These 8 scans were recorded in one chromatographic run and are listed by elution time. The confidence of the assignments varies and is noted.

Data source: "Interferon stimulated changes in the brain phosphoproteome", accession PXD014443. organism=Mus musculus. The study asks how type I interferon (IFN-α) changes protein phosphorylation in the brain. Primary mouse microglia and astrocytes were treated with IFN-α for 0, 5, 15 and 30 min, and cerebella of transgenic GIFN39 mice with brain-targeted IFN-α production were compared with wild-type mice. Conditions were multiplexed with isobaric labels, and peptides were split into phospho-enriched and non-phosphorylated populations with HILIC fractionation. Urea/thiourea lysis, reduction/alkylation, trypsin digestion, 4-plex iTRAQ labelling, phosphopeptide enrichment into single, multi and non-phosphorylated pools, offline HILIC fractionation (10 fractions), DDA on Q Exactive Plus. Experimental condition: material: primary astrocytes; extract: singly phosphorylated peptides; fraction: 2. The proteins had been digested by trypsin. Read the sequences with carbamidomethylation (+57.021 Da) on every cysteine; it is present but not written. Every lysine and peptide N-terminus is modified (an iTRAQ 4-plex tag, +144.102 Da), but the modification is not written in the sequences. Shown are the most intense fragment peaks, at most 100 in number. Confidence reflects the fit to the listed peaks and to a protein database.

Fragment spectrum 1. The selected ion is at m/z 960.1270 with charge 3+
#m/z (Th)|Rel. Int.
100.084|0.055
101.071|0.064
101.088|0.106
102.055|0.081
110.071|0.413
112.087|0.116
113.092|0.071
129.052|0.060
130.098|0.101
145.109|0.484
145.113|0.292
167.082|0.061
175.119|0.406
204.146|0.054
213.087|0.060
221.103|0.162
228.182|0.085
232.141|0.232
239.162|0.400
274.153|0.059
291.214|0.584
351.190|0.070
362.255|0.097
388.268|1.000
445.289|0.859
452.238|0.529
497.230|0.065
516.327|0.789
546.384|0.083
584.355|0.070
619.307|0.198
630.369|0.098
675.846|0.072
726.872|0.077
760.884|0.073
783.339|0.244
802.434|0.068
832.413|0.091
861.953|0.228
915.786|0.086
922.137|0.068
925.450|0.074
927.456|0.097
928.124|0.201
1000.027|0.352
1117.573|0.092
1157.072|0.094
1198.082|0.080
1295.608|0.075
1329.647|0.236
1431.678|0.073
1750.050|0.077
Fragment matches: 291.214 y1 +K | 388.268 y2 +P | 445.289 y3 +G | 516.327 y4 +A | 630.369 y5 +N | 1117.573 y11 | 232.141 b1 +S | 351.190 b2-H2O | 452.238 b3-H3PO4 | 783.339 b6-H3PO4 | 619.307 b10-H3PO4(2+) | 675.846 b11-H3PO4(2+) | 204.146 a1 | 102.055 E immonium | 110.071 H immonium | 112.087 R-NH3 immonium | 145.109 cleaved tag
Assignment: SHT(ph)SEDARLNITPNSGATGNNAGPK picked at isotope +1
Confidence: weak
Runners-up: SHTS(ph)EDARLNITPNSGATGNNAGPK picked at isotope +1 (weak)

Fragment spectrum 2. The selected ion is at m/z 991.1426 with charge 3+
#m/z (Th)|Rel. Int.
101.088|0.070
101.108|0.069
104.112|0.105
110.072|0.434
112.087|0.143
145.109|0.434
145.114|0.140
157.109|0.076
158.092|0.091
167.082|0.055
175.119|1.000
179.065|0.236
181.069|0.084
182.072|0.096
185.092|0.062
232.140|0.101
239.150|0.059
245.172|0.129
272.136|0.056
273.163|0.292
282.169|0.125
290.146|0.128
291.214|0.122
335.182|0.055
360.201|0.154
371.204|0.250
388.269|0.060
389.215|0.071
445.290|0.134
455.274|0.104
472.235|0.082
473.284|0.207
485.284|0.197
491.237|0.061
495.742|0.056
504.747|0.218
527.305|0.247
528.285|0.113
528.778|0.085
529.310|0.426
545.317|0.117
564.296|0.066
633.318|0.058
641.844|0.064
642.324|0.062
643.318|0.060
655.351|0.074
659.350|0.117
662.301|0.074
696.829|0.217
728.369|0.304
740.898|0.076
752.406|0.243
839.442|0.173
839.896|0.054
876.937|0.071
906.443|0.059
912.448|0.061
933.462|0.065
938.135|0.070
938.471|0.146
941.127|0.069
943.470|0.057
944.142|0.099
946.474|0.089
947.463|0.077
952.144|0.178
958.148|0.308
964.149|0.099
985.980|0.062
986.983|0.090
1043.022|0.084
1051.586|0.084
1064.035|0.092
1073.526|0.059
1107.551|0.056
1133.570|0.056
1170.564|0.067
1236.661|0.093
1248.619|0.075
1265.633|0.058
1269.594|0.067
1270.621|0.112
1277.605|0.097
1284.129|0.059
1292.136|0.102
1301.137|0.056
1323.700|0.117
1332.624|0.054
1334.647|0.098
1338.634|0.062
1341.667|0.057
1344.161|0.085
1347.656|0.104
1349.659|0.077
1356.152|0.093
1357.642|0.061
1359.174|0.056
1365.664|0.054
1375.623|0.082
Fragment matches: 175.119 y1 +R | 290.146 y2 +D | 545.317 y4 +VR | 504.747 y8(2+) | 696.829 y12(2+) | 360.201 b2 +QS | 473.284 b3 +L | 659.350 b5 +GE | 157.109 y1-H2O | 158.092 y1-NH3 | 272.136 y2-H2O | 527.305 y4-H2O | 528.285 y4-NH3 | 643.318 y5-NH3 | 933.462 y7-H2O | 495.742 y8-H2O(2+) | 1375.623 y12-NH3 | 1064.035 y19-H2O(2+) | 1107.551 y20-H3PO4(2+) | 455.274 b3-H2O | 642.324 b5-NH3 | 728.369 b6-H3PO4 | 641.844 b11-H3PO4(2+) | 740.898 b13-H3PO4(2+) | 1043.022 b19-H3PO4(2+) | 1332.624 b23-NH3(2+) | 1349.659 b24-H3PO4(2+) | 245.172 a1 | 445.290 a3 | 958.148 precursor-H3PO4(3+) | 167.082 internal SP-H2O | 185.092 internal SP | 371.204 internal DVR | 112.087 R-NH3 immonium | 145.109 cleaved tag
Assignment: QSLGES(ph)PRTLSPTPSAEGYQDVRDR picked at isotope +1
Confidence: moderate
Runners-up: QSLGESPRTLS(ph)PTPSAEGYQDVRDR picked at isotope +1 (very weak); QSLGESPRTLSPT(ph)PSAEGYQDVRDR picked at isotope +1 (very weak); QSLGESPRT(ph)LSPTPSAEGYQDVRDR picked at isotope +1 (very weak)

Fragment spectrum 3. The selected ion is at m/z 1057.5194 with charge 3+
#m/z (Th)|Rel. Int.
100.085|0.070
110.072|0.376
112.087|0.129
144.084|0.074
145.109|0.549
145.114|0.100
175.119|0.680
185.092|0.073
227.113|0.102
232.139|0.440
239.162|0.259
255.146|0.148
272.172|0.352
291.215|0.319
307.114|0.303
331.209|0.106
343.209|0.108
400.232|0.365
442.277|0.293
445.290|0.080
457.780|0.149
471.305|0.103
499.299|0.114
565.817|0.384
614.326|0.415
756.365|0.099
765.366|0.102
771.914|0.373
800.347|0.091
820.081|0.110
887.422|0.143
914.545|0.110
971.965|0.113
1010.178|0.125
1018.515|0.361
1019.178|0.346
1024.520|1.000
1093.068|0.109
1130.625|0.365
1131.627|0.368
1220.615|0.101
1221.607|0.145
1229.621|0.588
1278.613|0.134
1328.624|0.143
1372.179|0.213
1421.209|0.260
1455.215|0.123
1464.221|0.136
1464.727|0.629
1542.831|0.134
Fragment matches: 175.119 y1 +R | 272.172 y2 +P | 343.209 y3 +A | 442.277 y4 +V | 914.545 y7 +AKE | 457.780 y7(2+) | 1130.625 y9 +SE | 565.817 y9(2+) | 1542.831 y13 | 771.914 y13(2+) | 1093.068 y19(2+) | 1229.621 y22(2+) +SGE | 232.139 b1 +S | 331.209 b2 +V | 255.146 y2-NH3 | 1220.615 y22-H2O(2+) | 1278.613 y23-NH3(2+) | 400.232 b3-H3PO4 | 499.299 b4-H3PO4 | 614.326 b5-H3PO4 | 887.422 b8-H3PO4 | 765.366 b14-H3PO4(2+) | 1024.520 precursor-H3PO4(3+) | 185.092 internal PS | 112.087 R-NH3 immonium | 145.109 cleaved tag | 1131.627 y9 isotope
Assignment: SVS(ph)VDSGEQREAGTPSLDSEAKEVAPR picked at isotope +1
Confidence: very strong

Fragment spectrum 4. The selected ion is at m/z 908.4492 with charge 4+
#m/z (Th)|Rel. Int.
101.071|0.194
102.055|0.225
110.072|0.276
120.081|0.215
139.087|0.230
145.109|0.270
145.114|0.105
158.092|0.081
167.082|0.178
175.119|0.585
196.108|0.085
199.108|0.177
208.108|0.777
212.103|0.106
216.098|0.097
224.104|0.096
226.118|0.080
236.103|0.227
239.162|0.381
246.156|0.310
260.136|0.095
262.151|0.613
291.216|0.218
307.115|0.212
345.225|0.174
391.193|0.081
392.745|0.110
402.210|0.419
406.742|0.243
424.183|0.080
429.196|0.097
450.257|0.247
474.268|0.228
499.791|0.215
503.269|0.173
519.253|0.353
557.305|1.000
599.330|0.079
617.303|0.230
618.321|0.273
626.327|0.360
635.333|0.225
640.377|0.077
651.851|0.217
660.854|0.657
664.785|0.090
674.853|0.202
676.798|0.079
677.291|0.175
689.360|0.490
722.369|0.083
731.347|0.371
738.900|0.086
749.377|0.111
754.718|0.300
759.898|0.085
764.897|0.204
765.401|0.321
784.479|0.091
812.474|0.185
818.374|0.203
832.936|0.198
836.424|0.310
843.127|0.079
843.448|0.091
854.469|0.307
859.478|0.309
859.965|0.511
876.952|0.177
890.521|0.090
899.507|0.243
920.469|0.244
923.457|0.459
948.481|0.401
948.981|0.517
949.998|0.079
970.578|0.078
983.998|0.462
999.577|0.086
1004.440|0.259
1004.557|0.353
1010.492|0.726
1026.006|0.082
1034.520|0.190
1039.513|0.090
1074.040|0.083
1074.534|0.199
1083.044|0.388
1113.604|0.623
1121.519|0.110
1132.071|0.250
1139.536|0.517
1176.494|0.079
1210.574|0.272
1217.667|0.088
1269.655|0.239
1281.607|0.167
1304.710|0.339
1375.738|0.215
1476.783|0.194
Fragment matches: 175.119 y1 +R | 262.151 y2 +S | 391.193 y3 +E | 519.253 y4 +Q | 618.321 y5 +V | 890.521 y6 +K | 1004.557 y7 +N | 1217.667 y9 +NV | 1304.710 y10 +S | 1375.738 y11 +A | 1476.783 y12 +T | 738.900 y12(2+) | 832.936 y14(2+) +ST | 948.481 y17(2+) +GSS | 983.998 y18(2+) +A | 1034.520 y19(2+) +T | 1083.044 y20(2+) +P | 722.369 y20(3+) | 754.718 y21(3+) +P | 260.136 b1 +D | 503.269 b3 +SR | 812.474 b6 +LPV | 406.742 b6(2+) | 899.507 b7 +S | 450.257 b7(2+) | 499.791 b8(2+) +V | 1113.604 b9 +D | 557.305 b9(2+) | 158.092 y1-NH3 | 1026.006 y19-NH3(2+) | 1074.040 y20-H2O(2+) | 1074.534 y20-NH3(2+) | 599.330 b4-NH3 | 1269.655 b11-H3PO4 | 635.333 b11-H3PO4(2+) | 784.479 a6 | 216.098 internal AGS | 101.071 Q immonium | 102.055 E immonium | 145.109 cleaved tag | 948.981 y17(2+) isotope
Assignment: DSRLPVSVDSS(ph)PPTAGSSSTTASNVNKVQESR picked at isotope +2
Confidence: moderate
Runners-up: DSRLPVSVDS(ph)SPPTAGSSSTTASNVNKVQESR picked at isotope +2 (very weak)

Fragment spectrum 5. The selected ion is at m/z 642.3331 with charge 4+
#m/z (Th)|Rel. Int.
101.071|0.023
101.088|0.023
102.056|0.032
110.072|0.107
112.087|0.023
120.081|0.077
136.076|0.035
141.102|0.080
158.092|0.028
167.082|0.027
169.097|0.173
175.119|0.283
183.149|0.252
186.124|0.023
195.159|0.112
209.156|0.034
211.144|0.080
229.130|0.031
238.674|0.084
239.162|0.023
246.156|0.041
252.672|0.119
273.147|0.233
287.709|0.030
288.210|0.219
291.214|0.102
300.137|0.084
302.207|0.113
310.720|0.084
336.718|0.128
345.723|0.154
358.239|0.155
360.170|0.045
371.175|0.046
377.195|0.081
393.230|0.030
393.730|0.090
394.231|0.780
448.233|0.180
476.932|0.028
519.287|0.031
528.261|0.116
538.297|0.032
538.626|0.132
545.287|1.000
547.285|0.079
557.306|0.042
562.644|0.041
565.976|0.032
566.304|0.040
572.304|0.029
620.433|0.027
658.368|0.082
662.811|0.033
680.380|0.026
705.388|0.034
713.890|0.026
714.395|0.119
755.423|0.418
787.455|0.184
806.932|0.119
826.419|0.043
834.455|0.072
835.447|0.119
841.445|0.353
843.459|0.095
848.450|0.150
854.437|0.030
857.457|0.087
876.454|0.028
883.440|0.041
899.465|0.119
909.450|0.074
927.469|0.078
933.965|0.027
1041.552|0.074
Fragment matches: 175.119 y1 +R | 246.156 y2 +A | 377.195 y3 +M | 448.233 y4 +A | 545.287 y5 +P | 273.147 y5(2+) | 658.368 y6 +L | 755.423 y7 +P | 1041.552 y10 +QGT | 841.445 y16(2+) | 209.156 b1(2+) +K | 252.672 b2(2+) +S | 302.207 b3(2+) +V | 158.092 y1-NH3 | 229.130 y2-NH3 | 360.170 y3-NH3 | 528.261 y5-NH3 | 336.718 b4-H3PO4(2+) | 787.455 b5-H3PO4 | 394.231 b5-H3PO4(2+) | 714.395 b11-H3PO4(2+) | 806.932 b13-H3PO4(2+) | 857.457 b14-H3PO4(2+) | 141.102 internal PA-CO | 169.097 internal PA | 183.149 internal PL-CO | 211.144 internal PL | 300.137 internal PAM | 371.175 internal PAMA | 101.071 Q immonium | 112.087 R-NH3 immonium
Assignment: KSVS(ph)N(deam)GALRQDQGTPLPAMAR
Confidence: strong

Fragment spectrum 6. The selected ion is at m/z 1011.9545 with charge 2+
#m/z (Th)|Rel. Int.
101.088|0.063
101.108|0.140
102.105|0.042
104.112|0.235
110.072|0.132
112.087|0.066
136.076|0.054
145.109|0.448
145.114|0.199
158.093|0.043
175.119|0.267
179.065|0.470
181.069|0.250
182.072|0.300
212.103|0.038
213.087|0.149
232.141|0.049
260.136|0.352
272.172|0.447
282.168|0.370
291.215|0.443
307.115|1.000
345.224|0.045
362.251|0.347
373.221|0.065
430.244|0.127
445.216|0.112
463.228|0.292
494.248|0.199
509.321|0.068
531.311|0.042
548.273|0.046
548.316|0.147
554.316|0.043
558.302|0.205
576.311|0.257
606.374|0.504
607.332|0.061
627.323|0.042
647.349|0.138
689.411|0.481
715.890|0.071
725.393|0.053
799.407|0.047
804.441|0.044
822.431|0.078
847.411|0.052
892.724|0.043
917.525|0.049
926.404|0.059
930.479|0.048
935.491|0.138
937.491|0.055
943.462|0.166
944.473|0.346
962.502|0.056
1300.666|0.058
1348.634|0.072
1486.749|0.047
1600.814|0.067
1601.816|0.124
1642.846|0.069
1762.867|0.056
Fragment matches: 291.215 y1 +K | 362.251 y2 +A | 509.321 y3 +F | 606.374 y4 +P | 260.136 b1 +D | 373.221 b2 +L | 430.244 b3 +G | 558.302 b4 +Q | 689.411 y5-CH4SO | 804.441 y6-CH4SO | 917.525 y7-CH4SO | 627.323 b5-H3PO4 | 232.141 a1 | 345.224 a2 | 145.109 cleaved tag
Assignment: DLGQS(ph)NSDLDM(ox)PFAK picked at isotope +1
Confidence: weak
Runners-up: DLGQS(ph)N(deam)SDLDM(ox)PFAK (very weak); DLGQSNS(ph)DLDM(ox)PFAK picked at isotope +1 (very weak)

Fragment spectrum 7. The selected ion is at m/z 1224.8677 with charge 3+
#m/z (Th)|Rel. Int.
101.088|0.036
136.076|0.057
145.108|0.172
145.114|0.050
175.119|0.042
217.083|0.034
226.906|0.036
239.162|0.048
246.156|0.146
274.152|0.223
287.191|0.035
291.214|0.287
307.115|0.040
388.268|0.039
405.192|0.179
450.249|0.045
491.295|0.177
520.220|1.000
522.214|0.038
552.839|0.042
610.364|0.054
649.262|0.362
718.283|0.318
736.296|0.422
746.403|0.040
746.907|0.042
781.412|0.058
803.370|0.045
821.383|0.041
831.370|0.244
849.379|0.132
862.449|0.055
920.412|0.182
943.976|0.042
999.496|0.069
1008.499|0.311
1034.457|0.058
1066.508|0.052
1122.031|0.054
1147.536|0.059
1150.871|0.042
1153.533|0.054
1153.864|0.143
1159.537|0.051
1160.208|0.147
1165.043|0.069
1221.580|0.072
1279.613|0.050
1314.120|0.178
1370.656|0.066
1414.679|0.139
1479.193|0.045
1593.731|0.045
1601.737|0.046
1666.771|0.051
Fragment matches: 291.214 y1 +K | 491.295 y3 +AE | 552.839 y7(2+) | 746.403 y10(2+) +EEE | 274.152 b1 +E | 405.192 b2 +M | 520.220 b3 +D | 649.262 b4 +E | 736.296 b5 +S | 849.379 b6 +L | 920.412 b7 +A | 1034.457 b8 +N | 1147.536 b9 +L | 821.383 y11-NH3(2+) | 862.449 y12-H3PO4(2+) | 943.976 y13-H3PO4(2+) | 1008.499 y14-H3PO4(2+) | 718.283 b5-H2O | 831.370 b6-H2O | 217.083 internal ES | 136.076 Y immonium | 145.108 cleaved tag | 746.907 y10(2+) isotope
Assignment: EMDESLANLS(ph)EDEYYS(ph)EEERNAKAEK picked at isotope +1
Confidence: very strong

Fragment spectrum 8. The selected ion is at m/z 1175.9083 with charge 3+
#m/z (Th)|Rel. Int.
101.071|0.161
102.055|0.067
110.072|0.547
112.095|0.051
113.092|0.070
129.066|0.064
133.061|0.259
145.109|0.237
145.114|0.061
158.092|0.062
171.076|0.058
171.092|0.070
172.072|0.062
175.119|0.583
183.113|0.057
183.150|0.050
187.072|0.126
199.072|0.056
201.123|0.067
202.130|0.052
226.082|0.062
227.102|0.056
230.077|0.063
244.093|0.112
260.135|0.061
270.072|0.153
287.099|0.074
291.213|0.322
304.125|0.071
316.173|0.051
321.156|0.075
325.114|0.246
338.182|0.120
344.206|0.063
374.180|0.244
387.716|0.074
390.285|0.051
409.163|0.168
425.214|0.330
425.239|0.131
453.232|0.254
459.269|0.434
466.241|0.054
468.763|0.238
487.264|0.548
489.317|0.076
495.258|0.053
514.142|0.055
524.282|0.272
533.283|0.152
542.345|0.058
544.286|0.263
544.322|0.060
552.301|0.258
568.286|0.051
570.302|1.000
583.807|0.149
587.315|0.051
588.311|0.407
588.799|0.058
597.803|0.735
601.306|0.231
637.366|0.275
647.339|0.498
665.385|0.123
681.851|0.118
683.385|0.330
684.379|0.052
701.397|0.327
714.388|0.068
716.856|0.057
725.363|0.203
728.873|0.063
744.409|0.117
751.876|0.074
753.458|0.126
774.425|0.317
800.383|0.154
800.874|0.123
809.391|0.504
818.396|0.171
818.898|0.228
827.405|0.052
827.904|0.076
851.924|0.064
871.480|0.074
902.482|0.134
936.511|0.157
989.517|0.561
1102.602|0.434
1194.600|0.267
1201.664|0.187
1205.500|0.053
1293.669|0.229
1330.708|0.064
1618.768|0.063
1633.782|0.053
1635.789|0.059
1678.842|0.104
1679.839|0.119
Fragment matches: 175.119 y1 +R | 338.182 y2 +Y | 425.214 y3 +S | 524.282 y4 +V | 637.366 y5 +L | 774.425 y6 +H | 387.716 y6(2+) | 902.482 y7 +Q | 989.517 y8 +S | 495.258 y8(2+) | 1102.602 y9 +I | 1201.664 y10 +V | 1330.708 y11 +E | 1678.842 y15 | 202.130 b1 +G | 316.173 b2 +N | 453.232 b3 +H | 552.301 b4 +V | 665.385 b5 +I | 936.511 b7 +RD | 468.763 b7(2+) | 533.283 b8(2+) +E | 1194.600 b9 +E | 597.803 b9(2+) | 1293.669 b10 +V | 647.339 b10(2+) | 158.092 y1-NH3 | 321.156 y2-NH3 | 588.799 b9-H2O(2+) | 681.851 b11-H3PO4(2+) | 725.363 b12-H3PO4(2+) | 800.874 b13-H2O(2+) | 1635.789 b14-H3PO4 | 818.396 b14-H3PO4(2+) | 425.239 a3 | 183.113 internal IS-H2O | 187.072 internal AD | 201.123 internal IS | 466.241 internal ISQH | 101.071 Q immonium | 102.055 E immonium | 110.072 H immonium | 145.109 cleaved tag | 818.898 b14-H3PO4(2+) isotope | 1679.839 y15 isotope
Assignment: GNHVIRDEEVS(ph)SADISSSSEVISQHLVSYR picked at isotope +1
Confidence: weak
Runners-up: GNHVIRDEEVSS(ph)ADISSSSEVISQHLVSYR picked at isotope +1 (very weak)